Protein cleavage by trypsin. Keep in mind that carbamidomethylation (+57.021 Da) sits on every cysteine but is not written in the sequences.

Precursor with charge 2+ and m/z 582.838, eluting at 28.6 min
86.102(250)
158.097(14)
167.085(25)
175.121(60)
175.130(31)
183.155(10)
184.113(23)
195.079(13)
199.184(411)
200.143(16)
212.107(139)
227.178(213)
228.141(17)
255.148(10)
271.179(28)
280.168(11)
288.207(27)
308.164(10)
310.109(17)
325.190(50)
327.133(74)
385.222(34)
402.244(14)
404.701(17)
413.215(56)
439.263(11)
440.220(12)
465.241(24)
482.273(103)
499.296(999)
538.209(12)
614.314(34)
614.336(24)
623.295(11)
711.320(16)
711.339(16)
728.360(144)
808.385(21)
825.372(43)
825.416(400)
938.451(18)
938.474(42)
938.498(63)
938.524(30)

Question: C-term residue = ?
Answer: Residue: arginine (R).

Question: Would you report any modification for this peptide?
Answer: No reportable modification.

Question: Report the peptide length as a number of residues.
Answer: It has 10 residues.

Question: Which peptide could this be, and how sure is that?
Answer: IILPNDPNLR
Confidence: 0.99

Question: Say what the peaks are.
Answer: 158.097: y1-NH3 | 175.121: y1 | 199.184: a2 | 227.178: b2 | 271.179: y2-NH3 | 288.207: y2 | 325.190: int. LPN | 327.133: int. PND | 385.222: y3-NH3 | 402.244: y3 | 404.701: y7-NH3(2+) | 413.215: y7(2+) | 440.220: int. LPND | 482.273: y4-NH3 | 499.296: y4 | 614.336: y5 | 711.339: y6-NH3 | 728.360: y6 | 808.385: y7-NH3 | 825.416: y7 | 938.498: y8